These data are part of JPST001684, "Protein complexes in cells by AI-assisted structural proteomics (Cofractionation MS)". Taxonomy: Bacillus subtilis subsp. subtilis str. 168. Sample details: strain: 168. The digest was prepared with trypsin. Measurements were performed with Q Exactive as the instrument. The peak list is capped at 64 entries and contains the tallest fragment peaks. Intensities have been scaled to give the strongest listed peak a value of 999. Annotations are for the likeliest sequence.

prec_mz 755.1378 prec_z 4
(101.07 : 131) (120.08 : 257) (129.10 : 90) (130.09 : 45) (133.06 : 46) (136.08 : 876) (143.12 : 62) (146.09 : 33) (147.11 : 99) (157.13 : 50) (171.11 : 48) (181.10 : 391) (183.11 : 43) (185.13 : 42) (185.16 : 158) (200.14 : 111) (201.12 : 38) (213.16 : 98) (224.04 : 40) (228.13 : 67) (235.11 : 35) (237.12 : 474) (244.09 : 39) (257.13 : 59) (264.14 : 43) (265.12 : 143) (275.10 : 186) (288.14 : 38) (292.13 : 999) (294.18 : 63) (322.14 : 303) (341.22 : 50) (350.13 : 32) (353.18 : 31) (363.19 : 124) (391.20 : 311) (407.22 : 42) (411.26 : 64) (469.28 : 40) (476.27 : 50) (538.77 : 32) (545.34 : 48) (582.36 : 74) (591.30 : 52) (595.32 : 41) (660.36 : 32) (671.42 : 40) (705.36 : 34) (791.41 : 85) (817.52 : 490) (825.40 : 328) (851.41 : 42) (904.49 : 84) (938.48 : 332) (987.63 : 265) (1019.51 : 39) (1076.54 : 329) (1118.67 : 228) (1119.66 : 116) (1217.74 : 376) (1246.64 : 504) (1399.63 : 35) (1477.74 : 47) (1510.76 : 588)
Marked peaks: 147.11 (y1 +K), 363.19 (y3 +SE), 476.27 (y4 +L), 591.30 (y5 +D), 825.40 (y7 +AY), 938.48 (y8 +L), 213.16 (b2 +LV), 341.22 (b3 +Q), 469.28 (b4 +Q), 582.36 (b5 +L), 1477.74 (b13), 129.10 (y1-H2O), 130.09 (y1-NH3), 185.16 (a2), 350.13 (int ADY), 101.07 (Imm-Q), 120.08 (Imm-F), 136.08 (Imm-Y)
Rank 1: LVQQLAADYDRFGLFDQVLAYDLSEK
Assignment confidence: very likely, 90%
Not ruled out: none close
Mods: none
Chemical formula: C138H209N33O43
Calculated mass: 3016.5182 Da
Explained intensity: 29%
Cleavages seen: 11 of 25
Protein match: Uncharacterized protein YqxJ (yqxJ, P24809)
Species: Bacillus subtilis